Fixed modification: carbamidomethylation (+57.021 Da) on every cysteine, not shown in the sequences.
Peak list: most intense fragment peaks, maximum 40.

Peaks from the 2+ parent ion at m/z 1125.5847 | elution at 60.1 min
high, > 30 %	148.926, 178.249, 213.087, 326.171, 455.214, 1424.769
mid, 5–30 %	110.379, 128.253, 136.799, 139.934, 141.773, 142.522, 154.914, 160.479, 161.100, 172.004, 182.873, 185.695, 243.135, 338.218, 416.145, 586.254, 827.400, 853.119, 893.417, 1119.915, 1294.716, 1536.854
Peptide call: (+26)-ADLEMQIESLTEELAYLKK (tentative, 40%); none of these (tentative, 60%)
Fragment assignments: b2 at 213.087 | internal-LE at 243.135 | b3 at 326.171 | b4 at 455.214 | b5 at 586.254 | b7 at 827.400 | y11 at 1294.716 | y13 at 1536.854

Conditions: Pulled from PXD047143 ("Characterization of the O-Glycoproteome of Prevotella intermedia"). This one is from Prevotella intermedia ATCC 25611 = DSM 20706. Experimental condition: strain: ATCC 25611. Peptides were generated by digestion with trypsin. Run on Orbitrap Fusion Lumos.